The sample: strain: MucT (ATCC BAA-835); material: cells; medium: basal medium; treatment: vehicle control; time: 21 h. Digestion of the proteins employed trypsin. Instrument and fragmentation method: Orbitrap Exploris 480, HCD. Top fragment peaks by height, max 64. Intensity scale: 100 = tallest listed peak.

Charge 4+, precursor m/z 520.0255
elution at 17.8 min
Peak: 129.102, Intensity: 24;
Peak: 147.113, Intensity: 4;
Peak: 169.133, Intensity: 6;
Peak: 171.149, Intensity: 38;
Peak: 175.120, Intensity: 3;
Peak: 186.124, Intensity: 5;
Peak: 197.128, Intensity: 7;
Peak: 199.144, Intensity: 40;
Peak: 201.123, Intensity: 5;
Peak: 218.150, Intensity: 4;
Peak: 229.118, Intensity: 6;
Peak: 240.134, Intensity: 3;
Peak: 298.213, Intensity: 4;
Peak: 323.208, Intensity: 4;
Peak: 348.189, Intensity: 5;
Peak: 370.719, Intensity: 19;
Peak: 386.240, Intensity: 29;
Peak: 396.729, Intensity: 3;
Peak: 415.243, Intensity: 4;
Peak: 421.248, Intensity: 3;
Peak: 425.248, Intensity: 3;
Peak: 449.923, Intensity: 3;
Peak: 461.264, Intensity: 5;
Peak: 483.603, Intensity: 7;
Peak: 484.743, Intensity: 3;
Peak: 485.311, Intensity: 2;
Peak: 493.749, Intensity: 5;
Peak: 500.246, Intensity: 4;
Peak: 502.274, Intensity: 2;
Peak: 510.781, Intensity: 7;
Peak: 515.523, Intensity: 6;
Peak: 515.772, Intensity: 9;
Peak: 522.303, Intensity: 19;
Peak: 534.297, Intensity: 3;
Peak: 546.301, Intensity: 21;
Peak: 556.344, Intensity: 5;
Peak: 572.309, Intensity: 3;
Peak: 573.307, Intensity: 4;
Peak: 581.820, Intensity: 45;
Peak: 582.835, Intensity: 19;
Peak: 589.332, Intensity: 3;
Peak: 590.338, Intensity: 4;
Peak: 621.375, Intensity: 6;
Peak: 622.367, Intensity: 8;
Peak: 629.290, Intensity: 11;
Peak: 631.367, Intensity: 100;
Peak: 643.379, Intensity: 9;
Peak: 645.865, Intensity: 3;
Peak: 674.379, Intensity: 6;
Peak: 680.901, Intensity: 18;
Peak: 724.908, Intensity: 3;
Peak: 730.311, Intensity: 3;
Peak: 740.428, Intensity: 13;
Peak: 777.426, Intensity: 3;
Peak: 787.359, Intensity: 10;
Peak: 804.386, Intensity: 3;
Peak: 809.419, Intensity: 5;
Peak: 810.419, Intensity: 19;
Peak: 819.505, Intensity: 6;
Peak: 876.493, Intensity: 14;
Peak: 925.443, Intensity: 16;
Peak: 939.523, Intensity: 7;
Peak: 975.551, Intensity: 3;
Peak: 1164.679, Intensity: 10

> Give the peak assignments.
{"y1+ +R": 175.12, "y6++": 396.73, "y8++ +VE": 510.78, "y9++ +A": 546.30, "y10++ +A": 581.82, "y11++ +K": 645.87, "y12++ +G": 674.38, "y12+++": 449.92, "y13++ +T": 724.91, "y13+++": 483.60, "b4+": 500.25, "b5+ +E": 629.29, "b7+ +TG": 787.36, "b9++ +KA": 493.75, "y8-NH3++": 502.27, "y10-NH3++": 573.31, "b9-H2O++": 484.74, "precursor-H2O++++": 515.52, "precursor-NH3++++": 515.77}

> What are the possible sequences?
VRDEETGKAAVEQIGRYR
Estimated confidence: very high, 99%
Other contenders: none
Probable co-eluting peptide: VVVPPKGAAPSAVPAAK, charge 3, m/z 520.32; its peaks: y1+ 147.11, b2+ 199.14, y2+ 218.15, b3+ 298.21, y4+ 386.24, y5+ 485.31, y6+ 556.34, y7+ 643.38, y8+ 740.43, b9+ 819.51, y11+ 939.52, y13+ 1164.68